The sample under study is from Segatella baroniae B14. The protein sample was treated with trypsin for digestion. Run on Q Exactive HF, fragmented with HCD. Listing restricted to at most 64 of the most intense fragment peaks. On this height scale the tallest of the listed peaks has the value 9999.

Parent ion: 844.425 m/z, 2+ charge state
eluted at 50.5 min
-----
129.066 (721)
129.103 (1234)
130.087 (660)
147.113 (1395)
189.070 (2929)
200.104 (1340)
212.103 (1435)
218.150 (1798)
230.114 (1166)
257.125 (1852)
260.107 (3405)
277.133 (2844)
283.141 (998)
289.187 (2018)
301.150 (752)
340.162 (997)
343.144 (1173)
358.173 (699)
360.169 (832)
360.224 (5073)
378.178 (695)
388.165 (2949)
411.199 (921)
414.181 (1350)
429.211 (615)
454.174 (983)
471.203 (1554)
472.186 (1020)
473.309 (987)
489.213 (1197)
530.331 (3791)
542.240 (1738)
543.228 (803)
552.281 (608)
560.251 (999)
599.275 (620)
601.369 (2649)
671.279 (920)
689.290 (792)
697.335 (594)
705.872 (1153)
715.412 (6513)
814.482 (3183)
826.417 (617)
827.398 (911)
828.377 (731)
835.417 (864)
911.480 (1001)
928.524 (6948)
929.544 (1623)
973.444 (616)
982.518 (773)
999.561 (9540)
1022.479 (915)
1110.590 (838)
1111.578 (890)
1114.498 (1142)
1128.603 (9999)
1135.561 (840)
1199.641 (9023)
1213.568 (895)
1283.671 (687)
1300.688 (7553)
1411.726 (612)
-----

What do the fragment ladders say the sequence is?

In neutral form, the 2+ precursor at m/z 844.425 has a mass of 1686.835 Da.

From a start of water plus a proton (19.018), the y ions read from the C-terminal end:
y1 147.113: +128.095 = K
y2 218.150: +71.037 = A
y3 289.187: +71.037 = A
y4 360.224: +71.037 = A
y5 473.309: +113.085 = L/I
y6 530.331: +57.022 = G
y7 601.369: +71.038 = A
y8 715.412: +114.043 = N
y9 814.482: +99.070 = V
y10 928.524: +114.042 = N
y11 999.561: +71.037 = A
y12 1128.603: +129.042 = E
y13 1199.641: +71.038 = A
y14 1300.688: +101.047 = T
What remains between the final y ion and the whole peptide (MH+)? 387.15 = unidentified residues

b ladder from the N-terminus, baseline proton = 1.007:
b2 189.070: +188.063 = maybe G + M, or S + T; order not shown
b3 260.107: +71.037 = A
b4 388.165: +128.058 = Q
b5 489.213: +101.048 = T
b6 560.251: +71.038 = A
b7 689.290: +129.039 = E
b? 973.444: +284.154 = maybe Q + R; order not shown

Together the steps give <gap 188.063>AQTAEANVNAGLAAAK, with each open stretch written as its mass. Leu and Ile weigh the same, so both are written L.

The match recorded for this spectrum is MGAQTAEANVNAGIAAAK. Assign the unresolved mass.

The gap of 188.063 is MG, calculated 188.062.
Its calculated mass is 1686.836 Da, and the precursor gives 1686.835.

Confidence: 0.99
Assignments: 129.066 internal GA; 129.103 y_1-H2O+; 130.087 y_1-NH3+; 147.113 y_1+; 189.070 b_2+; 200.104 internal AQ; 212.103 internal QT-H2O; 218.150 y_2+; 230.114 internal QT; 257.125 internal GAQ; 260.107 b_3+; 283.141 internal AQT-H2O; 289.187 y_3+; 301.150 internal AQT; 358.173 internal GAQT; 360.169 a_4+; 360.224 y_4+; 388.165 b_4+; 471.203 b_5-H2O+; 472.186 b_5-NH3+; 473.309 y_5+; 489.213 b_5+; 530.331 y_6+; 542.240 b_6-H2O+; 543.228 b_6-NH3+; 560.251 b_6+; 601.369 y_7+; 671.279 b_7-H2O+; 689.290 b_7+; 705.872 y_15-H2O++; 715.412 y_8+; 814.482 y_9+; 835.417 precursor-H2O++; 928.524 y_10+; 973.444 b_10+; 999.561 y_11+; 1110.590 y_12-H2O+; 1111.578 y_12-NH3+; 1128.603 y_12+; 1199.641 y_13+; 1283.671 y_14-NH3+; 1300.688 y_14+; 1411.726 y_15-NH3+